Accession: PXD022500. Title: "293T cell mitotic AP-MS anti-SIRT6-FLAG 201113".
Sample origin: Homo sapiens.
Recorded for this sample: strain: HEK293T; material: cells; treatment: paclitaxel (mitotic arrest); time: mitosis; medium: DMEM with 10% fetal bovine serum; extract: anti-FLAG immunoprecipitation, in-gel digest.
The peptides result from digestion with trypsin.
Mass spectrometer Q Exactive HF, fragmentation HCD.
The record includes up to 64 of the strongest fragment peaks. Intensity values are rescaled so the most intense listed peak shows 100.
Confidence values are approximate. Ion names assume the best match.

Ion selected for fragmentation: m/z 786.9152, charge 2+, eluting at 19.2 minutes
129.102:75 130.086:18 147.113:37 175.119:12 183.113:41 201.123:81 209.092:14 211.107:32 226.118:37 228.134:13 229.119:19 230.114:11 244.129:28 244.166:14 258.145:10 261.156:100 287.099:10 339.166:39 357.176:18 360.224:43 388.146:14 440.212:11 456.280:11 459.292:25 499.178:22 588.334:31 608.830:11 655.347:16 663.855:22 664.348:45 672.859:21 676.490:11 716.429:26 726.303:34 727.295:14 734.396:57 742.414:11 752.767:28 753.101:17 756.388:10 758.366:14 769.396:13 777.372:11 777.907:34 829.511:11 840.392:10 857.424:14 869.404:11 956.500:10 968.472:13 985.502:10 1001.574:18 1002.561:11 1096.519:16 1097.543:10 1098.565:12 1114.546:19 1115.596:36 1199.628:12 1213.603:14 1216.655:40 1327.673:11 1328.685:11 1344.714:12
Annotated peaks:
147.113  y1
261.156  y2
360.224  y3
459.292  y4
588.334  y5
716.429  y6
829.511  y7
1115.596  y9
1216.655  y10
608.830  y10 2+
1344.714  y11
672.859  y11 2+
229.119  b2
357.176  b3
985.502  b8
1114.546  b9
1213.603  b10
129.102  y1-H2O
130.086  y1-NH3
244.129  y2-NH3
1199.628  y10-NH3
1327.673  y11-NH3
663.855  y11-H2O 2+
664.348  y11-NH3 2+
211.107  b2-H2O
339.166  b3-H2O
440.212  b4-H2O
726.303  b6-H2O
727.295  b6-NH3
968.472  b8-NH3
1096.519  b9-H2O
201.123  a2
777.907  p-H2O 2+
228.134  internal VQ
230.114  internal QT
258.145  internal KE
287.099  internal ND[+57.0215]
388.146  internal TND[+57.0215]
456.280  internal KEVV
1328.685  y11-NH3 isotope
Top hit: EVQTND[+57.0215]LKEVVNK (confidence 75%)
Observed mass: 1571.816 Da